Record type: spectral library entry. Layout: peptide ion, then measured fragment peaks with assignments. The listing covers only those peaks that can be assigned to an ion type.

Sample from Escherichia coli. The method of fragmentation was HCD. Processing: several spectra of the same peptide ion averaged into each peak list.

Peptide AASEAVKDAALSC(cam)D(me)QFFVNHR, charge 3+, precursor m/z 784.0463
175.120/29 y1+
217.084/11 int(SE)
230.115/12 b3+
244.132/7 int(KD)
312.180/19 y2+
336.685/13 y5++
341.149/11 b4-H2O+
359.160/12 b4+
386.207/7 int(KDAA)
410.220/8 y6++
412.186/10 b5-H2O+
426.224/49 y3+
430.196/17 b5+
465.737/14 y7-NH3++
505.269/33 b11-H2O++
511.257/7 b6-H2O+
525.293/55 y4+
529.267/14 b6+
655.340/7 y5-NH3+
672.362/100 y5+
819.435/41 y6+
843.430/24 b9+
914.466/47 b10+
930.464/18 y7-NH3+
1027.549/22 b11+
Estimated confidence: 99%